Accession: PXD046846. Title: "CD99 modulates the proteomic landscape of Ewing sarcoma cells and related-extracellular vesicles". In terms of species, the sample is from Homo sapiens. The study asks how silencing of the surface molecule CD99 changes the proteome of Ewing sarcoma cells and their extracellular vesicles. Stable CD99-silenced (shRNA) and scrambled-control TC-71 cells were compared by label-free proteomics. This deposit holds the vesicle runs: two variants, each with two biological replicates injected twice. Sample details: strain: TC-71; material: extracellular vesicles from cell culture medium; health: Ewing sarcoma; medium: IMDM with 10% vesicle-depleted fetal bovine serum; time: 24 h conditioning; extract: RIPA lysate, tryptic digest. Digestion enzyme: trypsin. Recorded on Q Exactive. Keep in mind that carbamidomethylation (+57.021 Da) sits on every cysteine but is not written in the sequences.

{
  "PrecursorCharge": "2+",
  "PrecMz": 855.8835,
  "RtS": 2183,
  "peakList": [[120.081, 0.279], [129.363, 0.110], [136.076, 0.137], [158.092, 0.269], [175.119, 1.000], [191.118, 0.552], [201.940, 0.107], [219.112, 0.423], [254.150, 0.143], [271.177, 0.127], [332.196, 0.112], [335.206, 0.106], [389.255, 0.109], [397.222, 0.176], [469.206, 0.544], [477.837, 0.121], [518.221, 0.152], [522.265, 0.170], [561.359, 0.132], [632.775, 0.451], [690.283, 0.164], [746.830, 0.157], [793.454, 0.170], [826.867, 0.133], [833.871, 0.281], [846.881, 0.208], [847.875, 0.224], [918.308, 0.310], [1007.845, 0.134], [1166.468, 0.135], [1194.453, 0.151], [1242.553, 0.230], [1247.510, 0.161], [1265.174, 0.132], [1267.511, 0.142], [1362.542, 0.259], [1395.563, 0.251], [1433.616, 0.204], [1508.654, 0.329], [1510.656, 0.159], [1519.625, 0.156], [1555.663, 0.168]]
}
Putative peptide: AFLDCCEYITQLR with a sodium ion in place of a proton (+21.982 Da); the site is not settled [0.90]
From protein: Complement C3 (C3, Q2UVX4); Protein positions: 721-733
Fragment assignments: 120.081 F immonium, 136.076 Y immonium, 158.092 y_1-NH3, 175.119 y_1, 191.118 a_2, 219.112 b_2, 271.177 y_2-NH3, 332.196 b_3, 469.206 b_4, 690.283 y_10++, 746.830 y_11++, 793.454 y_6, 846.881 precursor-H2O++, 918.308 b_7, 1194.453 b_9, 1242.553 y_9, 1362.542 y_10-NH3, 1519.625 b_12-NH3